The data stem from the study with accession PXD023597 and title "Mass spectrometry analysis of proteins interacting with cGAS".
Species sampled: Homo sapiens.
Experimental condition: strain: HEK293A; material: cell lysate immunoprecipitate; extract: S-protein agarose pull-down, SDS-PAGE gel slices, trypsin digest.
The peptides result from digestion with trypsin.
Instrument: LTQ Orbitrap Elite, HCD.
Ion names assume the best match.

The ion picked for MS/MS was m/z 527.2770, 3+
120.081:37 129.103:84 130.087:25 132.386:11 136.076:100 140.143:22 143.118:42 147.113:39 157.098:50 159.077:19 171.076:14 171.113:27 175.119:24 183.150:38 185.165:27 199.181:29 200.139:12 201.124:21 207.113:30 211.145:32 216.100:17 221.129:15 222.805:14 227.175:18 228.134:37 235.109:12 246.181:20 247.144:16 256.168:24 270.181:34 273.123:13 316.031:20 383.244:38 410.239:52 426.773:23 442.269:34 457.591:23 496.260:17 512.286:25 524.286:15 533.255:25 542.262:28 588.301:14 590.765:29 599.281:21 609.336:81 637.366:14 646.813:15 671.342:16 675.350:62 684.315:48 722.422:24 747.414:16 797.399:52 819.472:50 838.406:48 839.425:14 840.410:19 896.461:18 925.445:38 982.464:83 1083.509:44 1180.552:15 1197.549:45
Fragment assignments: y1 +K = 147.113; y2 +V = 246.181; y3 +H = 383.244; y4 +E = 512.286; y5 +Y = 675.350; y6 +Y = 838.406; y7 +S = 925.445; y8 +G = 982.464; y9 +T = 1083.509; y9^2 = 542.262; y10 +N = 1197.549; y10^2 = 599.281; b2 +VG = 157.098; b3 +L = 270.181; y1-NH3 = 130.087; y9-H2O^2 = 533.255; y10-NH3^2 = 590.765; y11-H2O^2 = 646.813; b7-H2O = 637.366; b11-NH3 = 1180.552; a2 = 129.103; internal GL-CO = 143.118; internal TG = 159.077; internal GL = 171.113; internal LL-CO = 199.181; internal LN-CO = 200.139; internal NT = 216.100; internal LL = 227.175; internal LN = 228.134; internal LLNT = 442.269; imm(Y) = 136.076
Match: VGLLNTGSYYEHVK - near certain
Modified residues: none
Calculated mass: 1578.8042 Da
Error: +3.1 ppm
Bond coverage: 12 of 13
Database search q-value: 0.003
Taxon: Homo sapiens
Neutral mass: 1578.809 Da
Peptide ends: one end was not made by the enzyme
Stretches of unproven order: V1-G2